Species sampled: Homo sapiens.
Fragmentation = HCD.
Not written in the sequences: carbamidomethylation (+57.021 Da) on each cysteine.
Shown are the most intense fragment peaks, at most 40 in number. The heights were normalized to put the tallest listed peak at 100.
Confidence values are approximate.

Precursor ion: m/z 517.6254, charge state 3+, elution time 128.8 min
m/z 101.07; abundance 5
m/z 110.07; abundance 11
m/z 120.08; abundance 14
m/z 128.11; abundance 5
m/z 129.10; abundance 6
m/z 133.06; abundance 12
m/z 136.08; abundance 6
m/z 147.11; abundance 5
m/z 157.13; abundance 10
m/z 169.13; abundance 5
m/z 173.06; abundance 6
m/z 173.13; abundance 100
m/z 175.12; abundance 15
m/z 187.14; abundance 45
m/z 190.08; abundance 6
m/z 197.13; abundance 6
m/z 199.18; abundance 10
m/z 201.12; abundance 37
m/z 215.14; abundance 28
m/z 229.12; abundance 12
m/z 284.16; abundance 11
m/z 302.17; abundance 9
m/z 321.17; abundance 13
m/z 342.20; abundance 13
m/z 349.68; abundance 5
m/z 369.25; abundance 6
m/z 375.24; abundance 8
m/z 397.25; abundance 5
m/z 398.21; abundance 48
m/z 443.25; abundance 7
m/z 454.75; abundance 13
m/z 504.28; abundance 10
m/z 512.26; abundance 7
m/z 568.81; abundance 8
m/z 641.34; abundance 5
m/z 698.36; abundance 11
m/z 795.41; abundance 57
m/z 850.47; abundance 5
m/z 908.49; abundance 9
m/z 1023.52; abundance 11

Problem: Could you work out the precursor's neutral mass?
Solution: 1549.854 Da = 3 × (m/z − 1.00728).

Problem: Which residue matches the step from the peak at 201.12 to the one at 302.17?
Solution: Gap 101.05: threonine (T), residue mass 101.05.

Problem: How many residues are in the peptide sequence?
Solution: It contains 14 residues.

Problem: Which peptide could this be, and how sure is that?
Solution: SLTLIDLPGHESLR
Confidence: firm, 99%
Also possible: n/a

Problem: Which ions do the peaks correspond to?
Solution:
173.13 a2
795.41 y7
398.21 y7^2
187.14 internal LT-CO
201.12 b2
215.14 internal LT
175.12 y1
321.17 y5^2
454.75 y8^2
342.20 internal LID
229.12 internal ID
110.07 immonium H
1023.52 y9
284.16 b3-H2O
698.36 y6
504.28 y4
908.49 y8
302.17 b3
568.81 y10^2
375.24 y3
512.26 y9^2
443.25 internal TLID
197.13 internal LT-H2O
349.68 y6^2
641.34 y5
397.25 b4-H2O

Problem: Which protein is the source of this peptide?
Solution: Signal recognition particle receptor subunit beta (SRPRB, Q9Y5M8), residues 112 to 125.

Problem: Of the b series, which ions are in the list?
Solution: b2 and b3.

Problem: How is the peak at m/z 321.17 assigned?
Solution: The peak at m/z 321.17 is the ion y5^2, which here means the last 5 residues (HESLR), charge 2+.

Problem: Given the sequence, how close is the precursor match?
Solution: Since the calculated m/z is 517.6227, the error works out to +5.1 ppm.